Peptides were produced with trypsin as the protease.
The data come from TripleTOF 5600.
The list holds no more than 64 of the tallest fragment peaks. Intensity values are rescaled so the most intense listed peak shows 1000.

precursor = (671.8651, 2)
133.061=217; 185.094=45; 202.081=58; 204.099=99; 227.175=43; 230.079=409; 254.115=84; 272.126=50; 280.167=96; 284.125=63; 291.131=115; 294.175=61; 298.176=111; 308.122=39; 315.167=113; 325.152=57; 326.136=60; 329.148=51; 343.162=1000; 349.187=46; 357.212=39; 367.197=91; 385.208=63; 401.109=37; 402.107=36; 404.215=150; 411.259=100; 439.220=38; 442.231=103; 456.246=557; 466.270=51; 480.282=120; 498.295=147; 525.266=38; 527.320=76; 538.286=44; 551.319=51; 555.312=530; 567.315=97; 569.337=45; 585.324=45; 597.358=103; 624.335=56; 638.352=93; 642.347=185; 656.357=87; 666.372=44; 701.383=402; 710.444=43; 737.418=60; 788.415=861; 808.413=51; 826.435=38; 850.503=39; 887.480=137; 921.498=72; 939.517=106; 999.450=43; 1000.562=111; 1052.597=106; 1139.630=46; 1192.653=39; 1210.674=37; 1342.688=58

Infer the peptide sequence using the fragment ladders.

The precursor is at m/z 671.8651, its charge is 2+, and its neutral mass is 1341.716 Da.

In the y series, reading runs from the C-terminus and begins at water plus a proton (19.018):
y1 133.061: +114.043 = N
y2 204.099: +71.038 = A
y3 291.131: +87.032 = S
y4 404.215: +113.084 = L/I
y(n) 701.383: +297.168 = a stretch that the mass alone does not identify
y(n) 788.415: +87.032 = S
y(n) 887.480: +99.065 = V
y(n) 1000.562: +113.082 = L/I
What remains between the final y ion and the whole peptide (MH+)? 342.16 = a gap, perhaps R + W

b-ion ladder, read starting at the N-terminus, from a single proton (1.007):
b2 230.079: +229.072 = a gap, perhaps D + N
b3 343.162: +113.083 = L/I
b4 456.246: +113.084 = L/I
b5 555.312: +99.066 = V
b6 642.347: +87.035 = S
b8 826.435: +184.088 = a gap, perhaps P + S
b9 939.517: +113.082 = L/I
b10 1052.597: +113.080 = L/I
b11 1139.630: +87.033 = S
b12 1210.674: +71.044 = A
Taking water and the last b ion from MH+ leaves 114.04 = N

So far the sequence reads [229.072 Da]LLVS[184.088 Da]LLSAN, with masses in place of the unread parts. Each L may be isoleucine.

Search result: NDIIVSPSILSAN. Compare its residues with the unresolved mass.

ND weighs 229.070, for the gap of 229.072.
PS weighs 184.085, for the gap of 184.088.
Its calculated mass is 1341.714 Da, and the precursor gives 1341.716.

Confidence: confident, 99%
Peak identities: 133.061 y1, 185.094 int(SP), 202.081 a2, 204.099 y2, 227.175 int(II), 230.079 b2, 254.115 int(SPS-H2O), 272.126 int(SPS), 280.167 int(PSI-H2O), 291.131 y3, 298.176 int(PSI), 315.167 a3, 325.152 b3-H2O, 326.136 b3-NH3, 343.162 b3, 385.208 int(SPSI), 404.215 y4, 411.259 int(PSIL), 439.220 b4-NH3, 456.246 b4, 498.295 int(PSILS), 527.320 a5, 538.286 b5-NH3, 555.312 b5, 624.335 b6-H2O, 642.347 b6, 701.383 y7, 788.415 y8, 808.413 b8-H2O, 826.435 b8, 887.480 y9, 921.498 b9-H2O, 939.517 b9, 1000.562 y10, 1052.597 b10, 1139.630 b11, 1192.653 b12-H2O, 1210.674 b12